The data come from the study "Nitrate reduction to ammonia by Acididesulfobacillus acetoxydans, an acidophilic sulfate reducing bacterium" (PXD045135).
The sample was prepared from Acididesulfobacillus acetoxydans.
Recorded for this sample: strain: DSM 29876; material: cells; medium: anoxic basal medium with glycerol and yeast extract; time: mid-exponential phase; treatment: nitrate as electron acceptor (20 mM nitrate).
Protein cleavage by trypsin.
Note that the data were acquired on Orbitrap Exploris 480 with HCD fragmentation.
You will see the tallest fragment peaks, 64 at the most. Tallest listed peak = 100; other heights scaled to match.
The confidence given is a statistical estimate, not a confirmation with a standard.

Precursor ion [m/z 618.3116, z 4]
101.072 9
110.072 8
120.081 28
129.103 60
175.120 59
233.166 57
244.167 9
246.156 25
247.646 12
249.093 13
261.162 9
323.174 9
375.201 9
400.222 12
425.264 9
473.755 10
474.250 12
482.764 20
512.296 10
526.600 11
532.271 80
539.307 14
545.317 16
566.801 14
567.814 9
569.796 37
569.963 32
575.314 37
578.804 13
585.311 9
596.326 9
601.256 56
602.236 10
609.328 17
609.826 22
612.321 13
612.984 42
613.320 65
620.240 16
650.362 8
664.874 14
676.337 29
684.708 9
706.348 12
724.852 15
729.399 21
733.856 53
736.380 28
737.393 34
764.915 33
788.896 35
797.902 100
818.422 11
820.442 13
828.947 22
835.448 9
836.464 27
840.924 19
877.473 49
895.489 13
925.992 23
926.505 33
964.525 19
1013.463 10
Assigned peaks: y1 +R at 175.120; y5 at 545.317; y12(2+) at 664.874; y13(2+) +E at 729.399; y14(2+) +A at 764.915; y15(2+) +Q at 828.947; y16(2+) +P at 877.473; y16(3+) at 585.311; y17(2+) +P at 925.992; b2 +M(+15.99)T at 249.093; b6 at 620.240; y15-NH3(2+) at 820.442; b6-H2O at 602.236; imm(Q) at 101.072
Rank 1: M(+15.99)TDAGQPPQAEATRQDVLGANKR (90%)
PTMs: oxidation on M1
Share of listed intensity explained: 20%
Cleavages seen: 9 of 22
Protein match: Glycoside hydrolase superfamily (DEACI_0510, A0A8S0XAI4)
Protein's organism: Acididesulfobacillus acetoxydans
Measured neutral mass: 2469.217 Da